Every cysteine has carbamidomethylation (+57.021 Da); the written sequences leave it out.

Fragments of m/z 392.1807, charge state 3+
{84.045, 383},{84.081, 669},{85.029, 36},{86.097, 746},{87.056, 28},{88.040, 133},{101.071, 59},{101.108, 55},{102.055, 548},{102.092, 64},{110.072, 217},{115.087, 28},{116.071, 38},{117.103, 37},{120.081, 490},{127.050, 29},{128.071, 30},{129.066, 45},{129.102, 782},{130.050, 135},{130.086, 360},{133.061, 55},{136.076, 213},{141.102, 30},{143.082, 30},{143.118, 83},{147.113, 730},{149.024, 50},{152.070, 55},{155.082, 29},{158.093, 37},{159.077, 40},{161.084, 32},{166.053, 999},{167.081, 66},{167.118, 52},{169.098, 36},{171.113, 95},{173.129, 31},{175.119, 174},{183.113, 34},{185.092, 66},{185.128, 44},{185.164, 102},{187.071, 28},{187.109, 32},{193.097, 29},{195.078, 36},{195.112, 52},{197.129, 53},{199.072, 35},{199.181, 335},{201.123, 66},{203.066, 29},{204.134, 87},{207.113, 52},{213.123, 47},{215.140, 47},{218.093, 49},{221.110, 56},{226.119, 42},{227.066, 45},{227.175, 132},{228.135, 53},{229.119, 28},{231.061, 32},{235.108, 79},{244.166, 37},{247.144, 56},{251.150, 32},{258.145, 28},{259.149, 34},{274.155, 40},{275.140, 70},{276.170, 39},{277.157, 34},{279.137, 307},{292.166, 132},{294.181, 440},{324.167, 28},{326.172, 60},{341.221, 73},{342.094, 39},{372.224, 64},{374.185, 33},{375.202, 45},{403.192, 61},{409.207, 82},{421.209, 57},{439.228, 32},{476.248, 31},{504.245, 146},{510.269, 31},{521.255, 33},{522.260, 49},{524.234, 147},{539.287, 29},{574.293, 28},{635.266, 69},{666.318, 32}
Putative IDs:
- KYETEDDFK (confidence 99%)
Mods: none; Molecular formula: C52H75N11O20; Calculated mass: 1173.5190 Da; Mass error: +1.1 ppm; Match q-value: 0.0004; Observed mass: 1173.520 Da; Order not fixed by the main ion series: K1-Y2
Labelled peaks:
84.045 → imm E-H2O
84.081 → imm K-NH3
88.040 → imm D
101.108 → a1
102.055 → imm E
120.081 → imm F
129.102 → y1-H2O
130.086 → y1-NH3
136.076 → imm Y
147.113 → y1
274.155 → b2-H2O
275.140 → b2-NH3
276.170 → y2-H2O
277.157 → y2-NH3
292.166 → b2
294.181 → y2
403.192 → b3-H2O
409.207 → y3
421.209 → b3
504.245 → b4-H2O
522.260 → b4
524.234 → y4
635.266 → y5-H2O

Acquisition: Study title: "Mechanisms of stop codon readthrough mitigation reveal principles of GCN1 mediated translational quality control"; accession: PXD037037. Species listed for the study: Caenorhabditis elegans and Homo sapiens. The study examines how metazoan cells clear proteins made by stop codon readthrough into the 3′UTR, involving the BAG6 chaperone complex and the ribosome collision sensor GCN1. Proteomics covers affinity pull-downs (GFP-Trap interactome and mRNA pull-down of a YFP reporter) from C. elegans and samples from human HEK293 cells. The digestion used trypsin. Tandem mass spectra were obtained on Q Exactive HF by means of HCD fragmentation.